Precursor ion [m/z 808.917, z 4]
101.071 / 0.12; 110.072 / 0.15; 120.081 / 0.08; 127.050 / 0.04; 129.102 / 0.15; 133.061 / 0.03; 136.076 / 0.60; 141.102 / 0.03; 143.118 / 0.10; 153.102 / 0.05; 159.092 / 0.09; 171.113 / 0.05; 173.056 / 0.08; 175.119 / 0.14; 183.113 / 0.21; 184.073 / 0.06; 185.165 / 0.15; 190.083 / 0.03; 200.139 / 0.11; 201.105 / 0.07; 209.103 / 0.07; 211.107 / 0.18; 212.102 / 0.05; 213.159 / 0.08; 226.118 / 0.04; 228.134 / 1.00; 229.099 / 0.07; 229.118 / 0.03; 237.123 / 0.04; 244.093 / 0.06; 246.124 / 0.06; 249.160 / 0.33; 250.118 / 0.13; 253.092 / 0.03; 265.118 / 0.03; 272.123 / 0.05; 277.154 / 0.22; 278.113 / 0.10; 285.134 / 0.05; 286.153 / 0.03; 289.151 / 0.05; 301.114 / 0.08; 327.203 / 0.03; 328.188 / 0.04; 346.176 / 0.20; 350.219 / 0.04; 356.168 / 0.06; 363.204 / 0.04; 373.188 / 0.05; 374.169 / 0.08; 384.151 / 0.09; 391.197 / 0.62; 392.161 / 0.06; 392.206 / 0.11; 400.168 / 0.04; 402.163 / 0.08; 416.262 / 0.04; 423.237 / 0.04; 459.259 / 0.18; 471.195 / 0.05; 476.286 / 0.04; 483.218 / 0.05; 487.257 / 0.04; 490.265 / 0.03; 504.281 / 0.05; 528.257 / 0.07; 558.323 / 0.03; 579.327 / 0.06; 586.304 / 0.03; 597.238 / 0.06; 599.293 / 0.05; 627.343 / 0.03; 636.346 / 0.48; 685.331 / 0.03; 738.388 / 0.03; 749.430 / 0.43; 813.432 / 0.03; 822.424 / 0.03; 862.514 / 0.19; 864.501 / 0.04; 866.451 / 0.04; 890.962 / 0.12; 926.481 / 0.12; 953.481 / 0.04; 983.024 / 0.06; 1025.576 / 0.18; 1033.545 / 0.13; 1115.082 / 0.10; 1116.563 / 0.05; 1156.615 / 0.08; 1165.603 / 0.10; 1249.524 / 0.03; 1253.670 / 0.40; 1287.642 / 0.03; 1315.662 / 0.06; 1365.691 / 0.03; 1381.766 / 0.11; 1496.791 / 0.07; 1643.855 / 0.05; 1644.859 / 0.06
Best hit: LNYLVGDQTYTIAHFDKPMYILGYLQR
Assignment confidence: firm, 99%
Molecular formula: C151H226N36O41S | Theoretical neutral mass: 3231.6427 Da | Intensity explained: 78% | Protein match: Coatomer subunit beta' (NCU07319, Q7SA43) | Location: 545-571 | Measured neutral mass: 3231.639 Da | Residues whose order the peaks leave open: L1-N2, G6-Q8, L25-Q26
Fragment matches: 175.119 -> y1 | 416.262 -> y3 | 579.327 -> y4 | 636.346 -> y5 | 749.430 -> y6 | 862.514 -> y7 | 1025.576 -> y8 | 1156.615 -> y9 | 1253.670 -> y10 | 627.343 -> y10(2+) | 1381.766 -> y11 | 1496.791 -> y12 | 1643.855 -> y13 | 890.962 -> y14(2+) | 926.481 -> y15(2+) | 983.024 -> y16(2+) | 1033.545 -> y17(2+) | 1115.082 -> y18(2+) | 1165.603 -> y19(2+) | 1315.662 -> y22(2+) | 228.134 -> b2 | 391.197 -> b3 | 504.281 -> b4 | 286.153 -> y2-NH3 | 813.432 -> y13-H2O(2+) | 211.107 -> b2-NH3 | 373.188 -> b3-H2O | 374.169 -> b3-NH3 | 487.257 -> b4-NH3 | 200.139 -> a2 | 363.204 -> a3 | 476.286 -> a4 | 143.118 -> internal LG-CO | 171.113 -> internal LG | 173.056 -> internal GD | 185.165 -> internal LV-CO | 201.105 -> internal PM-CO | 209.103 -> internal AH | 213.159 -> internal LV | 229.099 -> internal PM | 237.123 -> internal TY-CO | 244.093 -> internal DQ | 249.160 -> internal YL-CO | 250.118 -> internal NY-CO | 265.118 -> internal TY | 272.123 -> internal VGD | 277.154 -> internal YL | 278.113 -> internal NY | 285.134 -> internal HF | 301.114 -> internal GDQ | 392.161 -> internal PMY | 402.163 -> internal GDQT | 423.237 -> internal TIAH | 471.195 -> internal AHFD | 490.265 -> internal NYLV | 528.257 -> internal HFDK | 101.071 -> immonium Q | 110.072 -> immonium H | 120.081 -> immonium F | 136.076 -> immonium Y | 1644.859 -> y13 13C

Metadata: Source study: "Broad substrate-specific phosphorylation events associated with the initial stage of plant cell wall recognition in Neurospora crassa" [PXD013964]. The sample comes from Neurospora crassa. Sample conditions: strain: FGSC 2489; genotype: wild type; medium: Vogel's salts, pre-grown on 2% sucrose; treatment: glucomannodextrins; dose: 2 mM; time: 2 minute. Protease for the digest: trypsin. Spectra from Q Exactive.